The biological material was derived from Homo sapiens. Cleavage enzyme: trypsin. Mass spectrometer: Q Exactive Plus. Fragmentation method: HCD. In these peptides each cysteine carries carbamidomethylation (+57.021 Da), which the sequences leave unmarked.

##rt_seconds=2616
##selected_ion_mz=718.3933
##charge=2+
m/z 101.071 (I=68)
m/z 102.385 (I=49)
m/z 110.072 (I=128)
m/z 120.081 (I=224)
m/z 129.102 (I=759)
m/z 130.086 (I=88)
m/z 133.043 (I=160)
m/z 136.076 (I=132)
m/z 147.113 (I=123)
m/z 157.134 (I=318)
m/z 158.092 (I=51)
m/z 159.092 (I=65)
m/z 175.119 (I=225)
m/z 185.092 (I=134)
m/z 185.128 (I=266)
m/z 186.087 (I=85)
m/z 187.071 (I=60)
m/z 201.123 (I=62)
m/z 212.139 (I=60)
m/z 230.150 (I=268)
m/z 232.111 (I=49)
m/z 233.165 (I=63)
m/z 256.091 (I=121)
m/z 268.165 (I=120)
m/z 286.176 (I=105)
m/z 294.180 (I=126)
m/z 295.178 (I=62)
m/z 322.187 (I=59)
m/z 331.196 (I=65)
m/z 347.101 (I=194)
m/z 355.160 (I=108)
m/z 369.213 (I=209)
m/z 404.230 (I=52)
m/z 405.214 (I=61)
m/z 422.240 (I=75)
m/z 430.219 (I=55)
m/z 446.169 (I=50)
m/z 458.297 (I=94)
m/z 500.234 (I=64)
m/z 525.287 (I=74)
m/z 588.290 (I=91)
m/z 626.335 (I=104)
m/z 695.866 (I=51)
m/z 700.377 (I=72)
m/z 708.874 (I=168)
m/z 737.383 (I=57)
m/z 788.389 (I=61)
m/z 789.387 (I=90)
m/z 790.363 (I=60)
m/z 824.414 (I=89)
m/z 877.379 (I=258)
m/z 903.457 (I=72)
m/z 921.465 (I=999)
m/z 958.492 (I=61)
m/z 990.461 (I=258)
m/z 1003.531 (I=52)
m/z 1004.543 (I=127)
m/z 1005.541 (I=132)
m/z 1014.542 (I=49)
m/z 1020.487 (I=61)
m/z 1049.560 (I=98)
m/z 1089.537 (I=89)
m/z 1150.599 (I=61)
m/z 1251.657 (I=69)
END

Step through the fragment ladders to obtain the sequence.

The precursor ion at m/z 718.3933 carries charge 2+, so its neutral mass is 1434.772 Da.

y ions, from the C-terminus, starting at water plus a proton (19.018):
y1 147.113: +128.095 = K
y2 294.180: +147.067 = F
y3 422.240: +128.060 = Q
y ion 737.383: +315.143 = a gap that this step does not resolve
y ion 824.414: +87.031 = S
y ion 921.465: +97.051 = P
y ion 1049.560: +128.095 = K
y ion 1150.599: +101.039 = T
y ion 1251.657: +101.058 = T
Subtract the last y ion from the whole peptide (MH+): 184.12 = a gap consistent with A + L/I

From a start of one proton (1.007), the b ions read from the N-terminal end:
b2 185.128: +184.121 = a gap consistent with A + L/I
b3 286.176: +101.048 = T
b ion 1014.542: +728.366 = a gap that this step does not resolve
Step from the final b ion to the whole peptide (MH+ - H2O): 403.23 = a gap that this step does not resolve

The steps fix [184.121 Da]TTKPS[315.143 Da]QFK, where a mass stands for residues that they leave open.

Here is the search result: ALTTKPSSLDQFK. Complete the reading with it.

184.121: AL, 184.121 by calculation
315.143: SLD, 315.143 by calculation
Calculated mass 1434.772 Da; observed 1434.772 Da.

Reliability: 99%
What each peak is:
y1	147.11
y2	294.18
y3	422.24
y6	737.38
y7	824.41
y8	921.47
y9	1049.56
y9^2	525.29
y10	1150.60
y11	1251.66
y11^2	626.34
b2	185.13
b3	286.18
b10	1014.54
y1-18	129.10
y1-17	130.09
y3-18	404.23
y3-17	405.21
y8-18	903.46
b3-18	268.17
b4-18	369.21
a2	157.13
internal PS	185.09
internal SL	201.12
internal TK-18	212.14
internal TK	230.15
internal TTK	331.20
internal PSSLD	500.23
imm. Q	101.07
imm. F	120.08
Apparently also in the isolation window: DACVISSDFHER (2+), giving y1 175.12, b2 187.07, b3 347.10, b4 446.17, y4 588.29, y7 877.38, y8 990.46, y9 1089.54